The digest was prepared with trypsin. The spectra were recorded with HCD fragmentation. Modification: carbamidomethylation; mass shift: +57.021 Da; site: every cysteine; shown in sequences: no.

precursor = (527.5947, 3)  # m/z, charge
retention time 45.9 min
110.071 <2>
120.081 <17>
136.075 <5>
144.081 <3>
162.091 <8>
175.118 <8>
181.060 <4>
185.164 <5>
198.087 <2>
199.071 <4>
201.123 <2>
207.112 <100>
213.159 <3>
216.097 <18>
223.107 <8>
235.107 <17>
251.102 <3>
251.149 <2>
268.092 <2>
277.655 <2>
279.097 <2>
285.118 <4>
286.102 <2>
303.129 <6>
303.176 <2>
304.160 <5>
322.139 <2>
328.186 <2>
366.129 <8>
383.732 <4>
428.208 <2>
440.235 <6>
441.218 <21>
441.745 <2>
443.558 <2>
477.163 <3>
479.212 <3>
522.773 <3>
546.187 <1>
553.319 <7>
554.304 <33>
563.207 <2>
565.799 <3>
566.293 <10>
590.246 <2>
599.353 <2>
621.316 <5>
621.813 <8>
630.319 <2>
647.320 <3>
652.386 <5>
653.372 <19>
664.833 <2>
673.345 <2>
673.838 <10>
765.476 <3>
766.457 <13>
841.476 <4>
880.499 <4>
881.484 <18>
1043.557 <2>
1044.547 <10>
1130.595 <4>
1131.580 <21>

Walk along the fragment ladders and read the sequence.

Precursor: m/z 527.5947; charge: 3+; neutral mass: 1579.762 Da.

The y series is read from the C-terminus and starts from water plus a proton (19.018):
y1 175.118: +156.100 = R
y2 304.160: +129.042 = maybe E
y3 441.218: +137.058 = H
y4 554.304: +113.086 = L/I
y5 653.372: +99.068 = V
y6 766.457: +113.085 = L/I
y7 881.484: +115.027 = D
y8 1044.547: +163.063 = Y
y9 1131.580: +87.033 = S
Interval from the last y ion to the full peptide (MH+): 449.19 = a stretch of undetermined residues

In the b series, reading runs from the N-terminus and begins at a proton (1.007):
b2 235.107: +234.100 = a mass that would fit A + Y, or F + S, or H + P
b3 322.139: +87.032 = S

Given the precursor mass, the b ion at 322.139 and the y ion at 1131.580 break bonds that are 128.06 apart: Q

Combined: [gap 234.100]SQSYDLVLH[gap 129.042]R. These steps give only the mass of each gap. L stands for leucine or isoleucine, which have the same mass.

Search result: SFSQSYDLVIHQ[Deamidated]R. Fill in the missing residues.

- SF: calculated 234.100, observed 234.100
- Q[Deamidated]: calculated 129.043, observed 129.042
Its calculated mass is 1579.763 Da, and the precursor gives 1579.762.

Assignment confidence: very strong, 99%
Assignments: 175.118 y(1), 304.160 y(2), 441.218 y(3), 554.304 y(4), 277.655 y(4)++, 653.372 y(5), 766.457 y(6), 383.732 y(6)++, 881.484 y(7), 1044.547 y(8), 522.773 y(8)++, 1131.580 y(9), 566.293 y(9)++, 630.319 y(10)++, 673.838 y(11)++, 235.107 b(2), 322.139 b(3), 621.316 y(10)-H2O++, 621.813 y(10)-NH3++, 664.833 y(11)-H2O++, 207.112 a(2), 185.164 int LV-CO, 198.087 int SQ-H2O, 213.159 int LV, 216.097 int SQ, 223.107 int SY-CO, 251.102 int SY, 251.149 int IH, 279.097 int YD, 285.118 int SQS-H2O, 303.129 int SQS, 328.186 int DLV, 366.129 int SYD, 479.212 int SYDL, 110.071 H immonium, 120.081 F immonium, 136.075 Y immonium